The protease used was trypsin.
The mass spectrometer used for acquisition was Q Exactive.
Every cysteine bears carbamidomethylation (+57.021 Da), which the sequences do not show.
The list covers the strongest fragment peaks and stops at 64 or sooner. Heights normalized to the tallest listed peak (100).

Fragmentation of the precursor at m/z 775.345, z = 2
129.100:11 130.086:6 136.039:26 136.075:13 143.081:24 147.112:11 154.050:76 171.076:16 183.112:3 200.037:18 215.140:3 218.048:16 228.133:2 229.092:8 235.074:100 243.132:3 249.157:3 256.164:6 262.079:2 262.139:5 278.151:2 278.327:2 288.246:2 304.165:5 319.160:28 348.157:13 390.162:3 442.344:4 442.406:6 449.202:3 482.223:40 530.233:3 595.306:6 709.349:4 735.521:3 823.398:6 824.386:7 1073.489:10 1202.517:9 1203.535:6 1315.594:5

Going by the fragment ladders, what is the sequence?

A precursor at m/z 775.345 with charge 2+ means a neutral mass of 1548.675 Da.

From a start of water plus a proton (19.018), the y ions read from the C-terminal end:
y1 147.112: +128.094 = K
y2 262.139: +115.027 = D
y3 319.160: +57.021 = G
y4 482.223: +163.063 = Y
y5 595.306: +113.083 = L/I
y6 709.349: +114.043 = N
y7 823.398: +114.049 = N
y9 1073.489: +250.091 = a mass that would fit S + Y
The gap from the last y ion to the whole peptide (MH+) is 476.19, which corresponds to a gap of unknown composition

Stepping through the b ions from the N-terminus, beginning from a proton (1.007):
b2 235.074: +234.067 = a mass that would fit M(+15.99) + S
b3 348.157: +113.083 = L/I

The complement of y 1073.489 lies 129.04 from b 348.157: E

These singly charged ions give only part of the sequence: (234.067 Da)LE(250.091 Da)NNLYGDK. Leu and Ile weigh the same, so both are written L.

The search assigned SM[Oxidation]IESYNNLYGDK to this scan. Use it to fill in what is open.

The gap of 234.067 is SM[Oxidation], calculated 234.067.
The gap of 250.091 is SY, calculated 250.095.
Total: 1548.677 Da calculated, 1548.675 Da from the precursor.

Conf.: 0.99
Explained peaks: b(2) = 235.074 | y(4) = 482.223 | y(3) = 319.160 | b(2)-CH4SO = 171.076 | b(3) = 348.157 | immonium Y = 136.075 | y(1) = 147.112 | y(9) = 1073.489 | internal NN = 229.092 | y(5) = 595.306 | y(7) = 823.398 | y(1)-NH3 = 130.086 | y(2) = 262.139 | y(6) = 709.349 | internal LYGD = 449.202 | internal IE = 243.132 | internal IE-CO = 215.140 | internal NL = 228.133